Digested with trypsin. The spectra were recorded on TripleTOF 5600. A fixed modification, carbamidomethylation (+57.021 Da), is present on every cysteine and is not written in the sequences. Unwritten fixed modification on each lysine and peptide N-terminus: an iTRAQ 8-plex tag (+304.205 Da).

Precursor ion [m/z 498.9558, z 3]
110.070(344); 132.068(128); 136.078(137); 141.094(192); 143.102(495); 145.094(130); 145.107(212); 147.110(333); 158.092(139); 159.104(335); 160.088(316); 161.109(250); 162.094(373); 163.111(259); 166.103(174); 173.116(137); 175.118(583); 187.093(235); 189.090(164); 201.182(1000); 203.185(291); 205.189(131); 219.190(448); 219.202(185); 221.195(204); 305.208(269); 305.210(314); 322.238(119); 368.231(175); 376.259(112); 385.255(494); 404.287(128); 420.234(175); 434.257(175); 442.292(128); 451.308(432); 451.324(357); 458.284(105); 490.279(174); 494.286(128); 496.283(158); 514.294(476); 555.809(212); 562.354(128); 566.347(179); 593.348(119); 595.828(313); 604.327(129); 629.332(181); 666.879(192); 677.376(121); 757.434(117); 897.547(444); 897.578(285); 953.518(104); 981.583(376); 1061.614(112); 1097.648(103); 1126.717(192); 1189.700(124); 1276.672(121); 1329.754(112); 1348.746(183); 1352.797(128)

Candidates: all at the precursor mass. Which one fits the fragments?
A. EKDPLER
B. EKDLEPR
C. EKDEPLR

C
Matching the b and y ions to the spectrum gives 6 for A, 6 for B and 8 for C.

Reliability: almost certain, 98%
Assigned peaks: 175.118: y1 | 385.255: y3 | 514.294: y4 | 629.332: y5 | 1061.614: y6 | 434.257: b1 | 981.583: b3 | 555.809: b4++ | 158.092: y1-NH3 | 368.231: y3-NH3 | 496.283: y4-H2O | 595.828: b5-NH3++ | 677.376: int. KDE | 305.210: intact tag